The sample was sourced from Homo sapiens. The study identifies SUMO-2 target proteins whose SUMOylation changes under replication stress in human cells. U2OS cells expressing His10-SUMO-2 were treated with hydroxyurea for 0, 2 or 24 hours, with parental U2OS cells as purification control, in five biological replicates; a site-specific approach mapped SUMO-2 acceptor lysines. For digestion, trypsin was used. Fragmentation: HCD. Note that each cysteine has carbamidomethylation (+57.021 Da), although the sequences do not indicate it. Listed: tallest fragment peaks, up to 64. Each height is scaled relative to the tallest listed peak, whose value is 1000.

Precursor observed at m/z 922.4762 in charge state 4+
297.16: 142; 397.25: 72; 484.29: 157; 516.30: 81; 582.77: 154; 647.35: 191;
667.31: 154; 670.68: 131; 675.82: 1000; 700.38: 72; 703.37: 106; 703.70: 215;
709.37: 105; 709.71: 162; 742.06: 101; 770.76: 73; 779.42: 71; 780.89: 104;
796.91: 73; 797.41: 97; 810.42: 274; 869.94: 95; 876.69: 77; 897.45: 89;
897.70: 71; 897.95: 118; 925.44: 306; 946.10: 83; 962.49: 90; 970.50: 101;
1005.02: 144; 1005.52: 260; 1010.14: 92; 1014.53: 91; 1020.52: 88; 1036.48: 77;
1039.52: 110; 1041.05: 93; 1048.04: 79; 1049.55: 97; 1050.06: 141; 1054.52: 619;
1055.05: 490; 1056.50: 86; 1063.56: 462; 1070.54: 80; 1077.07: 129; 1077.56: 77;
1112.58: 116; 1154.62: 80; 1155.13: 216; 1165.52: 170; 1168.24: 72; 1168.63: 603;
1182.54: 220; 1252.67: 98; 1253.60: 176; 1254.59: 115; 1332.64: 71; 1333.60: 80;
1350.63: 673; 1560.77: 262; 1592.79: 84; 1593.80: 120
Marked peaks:
- y3 +HLK, 397.25
- y4 +S, 484.29
- y5 +Y, 647.35
- y6 +Y, 810.42
- y7 +D, 925.44
- y9 +QE, 1182.54
- y11 +PA, 1350.63
- y11^2, 675.82
- y13 +PL, 1560.77
- y13^2, 780.89
- b13, 1592.79
- b13^2, 796.91
- b16^2 +PLH, 970.50
- b18^2 +SV, 1063.56
- b18^3, 709.37
- b20^2 +PL, 1168.63
- b20^3, 779.42
- b22^2 +PA, 1252.67
- y8-H2O, 1036.48
- y9-NH3, 1165.52
- y9-H2O^2, 582.77
- y11-H2O, 1332.64
- y11-NH3, 1333.60
- y11-NH3^2, 667.31
- b17-H2O^2, 1005.02
- b17-NH3^2, 1005.52
- b18-NH3^2, 1055.05
- internal PAQ, 297.16
- b18^3 iso1, 709.71
- b13^2 iso1, 797.41
- b13 iso1, 1593.80
Suggested sequence: LALEQQQWLHAHHPLHSVPLPAQEDYYSHLK picked at isotope +1
Confidence: good, 90%
Mods: none | Chemical formula: C170H249N47O46 | Monoisotopic mass: 3684.8590 Da | Explained intensity: 64% | Protein: Atrophin-1 (ATN1, P54259) | Observed mass: 3685.876 Da (M+1 peak)